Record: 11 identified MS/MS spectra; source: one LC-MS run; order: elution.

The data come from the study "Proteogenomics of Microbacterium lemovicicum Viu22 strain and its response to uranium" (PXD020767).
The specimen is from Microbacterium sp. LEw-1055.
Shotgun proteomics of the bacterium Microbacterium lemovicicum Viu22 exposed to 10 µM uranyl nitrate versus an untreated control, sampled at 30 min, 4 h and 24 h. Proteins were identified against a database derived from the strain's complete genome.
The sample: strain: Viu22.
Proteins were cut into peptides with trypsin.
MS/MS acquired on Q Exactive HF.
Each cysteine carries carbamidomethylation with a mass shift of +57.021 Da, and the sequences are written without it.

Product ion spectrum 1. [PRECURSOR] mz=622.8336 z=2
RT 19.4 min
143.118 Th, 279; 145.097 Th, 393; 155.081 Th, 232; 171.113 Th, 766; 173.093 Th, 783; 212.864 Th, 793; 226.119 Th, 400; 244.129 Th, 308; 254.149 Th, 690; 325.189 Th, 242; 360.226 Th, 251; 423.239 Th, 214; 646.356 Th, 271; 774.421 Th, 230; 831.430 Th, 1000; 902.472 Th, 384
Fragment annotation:
360.226	y4
646.356	y8
774.421	y10 +GA
831.430	y11 +G
902.472	y12 +A
171.113	b2 +VA
254.149	b3-H2O
325.189	b4-H2O
143.118	a2
145.097	int AT-CO
155.081	int AT-H2O
173.093	int AT
226.119	int ATA-H2O
244.129	int ATA
Peptide candidates:
1. VATAAGGAASGAAAAK: probable

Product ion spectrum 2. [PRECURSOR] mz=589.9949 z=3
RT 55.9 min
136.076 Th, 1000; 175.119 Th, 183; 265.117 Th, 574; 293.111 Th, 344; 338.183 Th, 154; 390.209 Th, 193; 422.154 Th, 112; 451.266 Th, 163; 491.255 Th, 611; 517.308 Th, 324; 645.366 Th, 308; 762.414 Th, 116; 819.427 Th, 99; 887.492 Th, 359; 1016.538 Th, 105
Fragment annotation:
175.119	y1 +R
390.209	y4 +GTG
491.255	y5 +T
762.414	y8 +GTI
819.427	y9 +G
338.183	b3 +VTH
451.266	b4 +L
Peptide candidates:
1. VTHLVAGIGTGGTITGTGR: probable
Likely also present: YEELQITAGR (2+), giving b2 293.111, b3 422.154, y5 517.308, y6 645.366, y8 887.492, y9 1016.538

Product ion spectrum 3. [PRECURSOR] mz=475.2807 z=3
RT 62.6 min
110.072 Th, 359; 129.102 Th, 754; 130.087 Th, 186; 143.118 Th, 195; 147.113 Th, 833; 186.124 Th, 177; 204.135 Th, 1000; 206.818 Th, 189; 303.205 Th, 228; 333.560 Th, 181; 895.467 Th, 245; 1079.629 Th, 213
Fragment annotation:
147.113	y1 +K
204.135	y2 +G
303.205	y3 +V
895.467	b9
129.102	y1-H2O
130.087	y1-NH3
186.124	y2-H2O
143.118	a2
Peptide candidates:
1. IGAEVRPGDILVGK: probable

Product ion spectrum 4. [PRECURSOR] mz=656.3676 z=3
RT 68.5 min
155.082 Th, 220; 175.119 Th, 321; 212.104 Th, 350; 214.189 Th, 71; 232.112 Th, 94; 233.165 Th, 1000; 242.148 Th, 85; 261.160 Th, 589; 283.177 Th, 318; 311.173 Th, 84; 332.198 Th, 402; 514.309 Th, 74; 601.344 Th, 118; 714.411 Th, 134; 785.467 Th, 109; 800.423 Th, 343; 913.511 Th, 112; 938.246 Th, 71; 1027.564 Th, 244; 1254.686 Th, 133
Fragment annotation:
175.119	y1 +R
514.309	y4 +NPK
601.344	y5 +S
785.467	y7 +AL
1027.564	y10 +GNA
1254.686	y13 +GGL
261.160	b2 +FI
332.198	b3 +A
233.165	a2
155.082	int PG
212.104	int NP
311.173	int PGGV
Peptide candidates:
1. FIAAPGGVGGLGNAALSNPKR: probable

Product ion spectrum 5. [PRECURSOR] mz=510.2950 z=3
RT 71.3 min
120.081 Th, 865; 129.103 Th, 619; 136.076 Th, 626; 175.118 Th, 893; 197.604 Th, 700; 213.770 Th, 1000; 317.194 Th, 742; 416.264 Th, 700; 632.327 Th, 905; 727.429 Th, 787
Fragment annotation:
175.118	y1 +R
317.194	y3 +AA
416.264	y4 +V
632.327	y6 +TD
727.429	b7
Peptide candidates:
1. SGKLDILVATDVAAR: probable

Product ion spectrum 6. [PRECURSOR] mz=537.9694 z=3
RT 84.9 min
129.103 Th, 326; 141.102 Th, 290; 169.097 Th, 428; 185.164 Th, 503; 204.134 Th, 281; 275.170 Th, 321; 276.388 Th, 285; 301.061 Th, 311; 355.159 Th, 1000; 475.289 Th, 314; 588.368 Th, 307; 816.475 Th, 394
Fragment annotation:
204.134	y2 +GK
275.170	y3 +A
475.289	y5 +SL
588.368	y6 +I
129.103	y1-H2O
185.164	a2
355.159	int PAAD
Peptide candidates:
1. VIPAADLSEQISLAGK: probable

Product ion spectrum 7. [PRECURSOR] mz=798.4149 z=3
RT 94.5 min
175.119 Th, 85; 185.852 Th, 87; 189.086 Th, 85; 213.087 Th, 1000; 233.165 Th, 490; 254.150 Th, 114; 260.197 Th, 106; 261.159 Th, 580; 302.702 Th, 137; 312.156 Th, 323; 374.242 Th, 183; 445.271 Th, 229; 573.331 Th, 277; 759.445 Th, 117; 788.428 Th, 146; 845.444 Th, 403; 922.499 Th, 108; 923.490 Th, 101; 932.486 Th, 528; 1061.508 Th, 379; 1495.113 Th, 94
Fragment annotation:
260.197	y2 +IK
374.242	y3 +N
445.271	y4 +A
573.331	y6 +GA
788.428	y9 +GGT
845.444	y10 +G
932.486	y11 +S
1061.508	y12 +E
261.159	b2 +FL
759.445	b7
922.499	b8 +Y
233.165	a2
213.087	int PD
312.156	int PDV
Peptide candidates:
1. FLVQGTLYPDVVESGGGTGAANIK: probable

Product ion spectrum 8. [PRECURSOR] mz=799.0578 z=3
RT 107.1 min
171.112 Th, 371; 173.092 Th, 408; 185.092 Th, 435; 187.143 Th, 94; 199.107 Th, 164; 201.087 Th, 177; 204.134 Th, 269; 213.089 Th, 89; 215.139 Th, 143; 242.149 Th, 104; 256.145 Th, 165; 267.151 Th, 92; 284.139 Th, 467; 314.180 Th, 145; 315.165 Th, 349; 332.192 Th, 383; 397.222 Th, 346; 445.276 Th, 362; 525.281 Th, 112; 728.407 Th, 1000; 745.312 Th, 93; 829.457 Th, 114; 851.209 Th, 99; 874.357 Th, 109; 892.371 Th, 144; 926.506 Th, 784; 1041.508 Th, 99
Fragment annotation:
204.134	y2 +GK
332.192	y3 +Q
445.276	y4 +L
728.407	y6 +PW
829.457	y7 +T
926.506	y8 +P
201.087	b2 +AE
745.312	b8
892.371	b9 +F
314.180	y3-H2O
315.165	y3-NH3
173.092	a2
171.112	int PT-CO
185.092	int DP-CO
187.143	int IT-CO
199.107	int PT
213.089	int DP
215.139	int IT
242.149	int LQ
256.145	int PW-CO
284.139	int PW
397.222	int PWL
525.281	int PWLQ
Peptide candidates:
1. AEGTNGSQFFITTDPTPWLQGK: probable

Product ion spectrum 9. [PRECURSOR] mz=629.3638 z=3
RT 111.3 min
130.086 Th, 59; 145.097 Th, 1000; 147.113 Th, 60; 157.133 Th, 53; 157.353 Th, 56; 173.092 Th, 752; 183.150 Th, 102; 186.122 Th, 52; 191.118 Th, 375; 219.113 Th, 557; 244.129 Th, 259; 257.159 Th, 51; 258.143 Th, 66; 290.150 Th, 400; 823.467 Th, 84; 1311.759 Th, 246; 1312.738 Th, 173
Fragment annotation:
147.113	y1 +K
1311.759	y11
173.092	b2 +TA
244.129	b3 +A
130.086	y1-NH3
257.159	y2-H2O
258.143	y2-NH3
145.097	a2
191.118	int AF-CO
219.113	int AF
290.150	int AAF
Peptide candidates:
1. TAAFALPILDRLDLTQK: probable

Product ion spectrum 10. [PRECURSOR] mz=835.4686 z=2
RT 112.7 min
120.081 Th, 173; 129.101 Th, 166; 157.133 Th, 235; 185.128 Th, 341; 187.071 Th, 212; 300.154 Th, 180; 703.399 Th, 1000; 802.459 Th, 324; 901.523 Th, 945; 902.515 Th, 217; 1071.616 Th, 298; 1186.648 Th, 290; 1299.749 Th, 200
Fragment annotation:
703.399	y7
802.459	y8 +V
901.523	y9 +V
1071.616	y11 +GI
1186.648	y12 +D
1299.749	y13 +L
185.128	b2 +AL
157.133	a2
187.071	int GE
300.154	int LGE
120.081	imm F
Peptide candidates:
1. ALGELDGIVVPGGFGIR: probable

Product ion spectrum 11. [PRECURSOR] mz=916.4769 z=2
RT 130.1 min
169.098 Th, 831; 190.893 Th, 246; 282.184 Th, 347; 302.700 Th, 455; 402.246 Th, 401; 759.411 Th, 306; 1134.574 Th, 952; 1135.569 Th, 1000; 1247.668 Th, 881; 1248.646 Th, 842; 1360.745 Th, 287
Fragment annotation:
402.246	y4
759.411	y7 +EID
1134.574	y10 +FID
1247.668	y11 +I
1360.745	y12 +I
169.098	int PA
282.184	int PAI
1135.569	y10 M+1
Peptide candidates:
1. ESSPAIIFIDEIDAVGR: probable